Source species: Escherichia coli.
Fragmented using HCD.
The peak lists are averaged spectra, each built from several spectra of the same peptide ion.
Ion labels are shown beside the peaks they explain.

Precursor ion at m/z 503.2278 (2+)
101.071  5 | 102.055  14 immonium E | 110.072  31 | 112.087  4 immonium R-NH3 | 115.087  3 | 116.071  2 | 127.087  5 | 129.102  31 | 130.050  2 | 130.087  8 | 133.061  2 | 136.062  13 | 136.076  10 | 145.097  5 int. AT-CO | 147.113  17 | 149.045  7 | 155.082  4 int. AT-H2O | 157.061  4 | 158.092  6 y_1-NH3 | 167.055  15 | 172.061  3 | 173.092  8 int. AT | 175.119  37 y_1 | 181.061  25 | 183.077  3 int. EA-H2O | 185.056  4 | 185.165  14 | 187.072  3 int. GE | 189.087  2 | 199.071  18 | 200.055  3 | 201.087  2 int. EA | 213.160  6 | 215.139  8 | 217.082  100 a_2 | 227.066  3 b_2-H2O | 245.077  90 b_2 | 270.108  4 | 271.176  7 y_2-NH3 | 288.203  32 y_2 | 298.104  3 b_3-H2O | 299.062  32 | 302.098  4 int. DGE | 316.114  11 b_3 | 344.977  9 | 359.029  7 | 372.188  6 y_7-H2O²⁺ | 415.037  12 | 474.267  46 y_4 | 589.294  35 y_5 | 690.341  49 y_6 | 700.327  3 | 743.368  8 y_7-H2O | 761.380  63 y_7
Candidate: DEATDGEIR (prob. 0.99)
Modifications: none | Theoretical neutral mass: 1004.4411 Da | Intensity explained: 64% | Bonds covered: 6 of 8 | Source protein: UDP-N-acetylmuramoyl-L-alanyl-D-glutamate--2,6-diaminopimelate ligase (murE, P22188) | Protein's organism: Escherichia coli | Stretches of unproven order: D1-E2, G6-E7